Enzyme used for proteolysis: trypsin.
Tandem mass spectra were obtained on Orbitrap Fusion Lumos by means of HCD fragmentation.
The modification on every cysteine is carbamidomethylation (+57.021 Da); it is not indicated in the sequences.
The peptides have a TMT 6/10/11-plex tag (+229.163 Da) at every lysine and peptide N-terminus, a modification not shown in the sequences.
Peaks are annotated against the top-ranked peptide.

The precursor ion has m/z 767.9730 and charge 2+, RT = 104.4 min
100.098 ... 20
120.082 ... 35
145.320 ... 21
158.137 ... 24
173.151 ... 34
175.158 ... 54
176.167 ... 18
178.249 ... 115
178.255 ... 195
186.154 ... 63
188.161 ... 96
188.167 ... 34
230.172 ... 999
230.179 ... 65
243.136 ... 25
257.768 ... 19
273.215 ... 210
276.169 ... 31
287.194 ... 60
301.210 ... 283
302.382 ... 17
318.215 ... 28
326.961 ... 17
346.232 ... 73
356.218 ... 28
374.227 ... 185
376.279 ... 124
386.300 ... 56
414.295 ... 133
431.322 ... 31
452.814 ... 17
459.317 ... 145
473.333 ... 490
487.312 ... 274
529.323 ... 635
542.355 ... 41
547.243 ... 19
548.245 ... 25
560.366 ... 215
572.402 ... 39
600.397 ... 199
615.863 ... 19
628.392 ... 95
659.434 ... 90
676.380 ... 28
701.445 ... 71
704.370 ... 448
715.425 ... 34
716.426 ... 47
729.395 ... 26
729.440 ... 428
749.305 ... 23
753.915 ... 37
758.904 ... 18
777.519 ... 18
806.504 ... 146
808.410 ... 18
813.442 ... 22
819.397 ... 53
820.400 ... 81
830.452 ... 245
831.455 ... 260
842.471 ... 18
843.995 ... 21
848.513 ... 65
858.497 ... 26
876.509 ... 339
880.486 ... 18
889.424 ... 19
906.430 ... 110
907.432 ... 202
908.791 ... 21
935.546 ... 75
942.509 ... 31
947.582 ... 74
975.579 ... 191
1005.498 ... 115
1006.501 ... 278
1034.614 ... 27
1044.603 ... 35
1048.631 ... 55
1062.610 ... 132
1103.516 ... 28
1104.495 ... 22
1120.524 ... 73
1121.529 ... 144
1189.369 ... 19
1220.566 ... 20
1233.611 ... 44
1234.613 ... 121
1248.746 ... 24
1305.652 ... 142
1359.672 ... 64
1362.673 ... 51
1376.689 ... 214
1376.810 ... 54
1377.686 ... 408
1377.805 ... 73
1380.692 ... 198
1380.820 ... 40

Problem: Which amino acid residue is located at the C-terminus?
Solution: Lysine (K)

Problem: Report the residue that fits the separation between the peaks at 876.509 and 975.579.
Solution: Taking the difference yields 99.070, in agreement with valine (V), residue mass 99.068.

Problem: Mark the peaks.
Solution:
  376.279 y1+
  473.333 y2+
  560.366 y3+
  659.434 y4+
  806.504 y5+
  935.546 y6+
  1048.631 y7+
  1248.746 y9+
  287.194 b1+
  374.227 b2+
  487.312 b3+
  600.397 b4+
  729.440 b5+
  876.509 b6+
  975.579 b7+
  1062.610 b8+
  542.355 y3-H2O+
  356.218 b2-H2O+
  858.497 b6-H2O+
  1044.603 b8-H2O+
  346.232 a2+
  459.317 a3+
  572.402 a4+
  701.445 a5+
  848.513 a6+
  947.582 a7+
  1034.614 a8+
  120.082 Imm-F
  230.172 whole tag

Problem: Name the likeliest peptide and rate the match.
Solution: GSILEFVSPK, probability 99%

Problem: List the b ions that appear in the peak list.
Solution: b1, b2, b3, b4, b5, b6, b7 and b8.

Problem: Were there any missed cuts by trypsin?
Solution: Zero missed sites.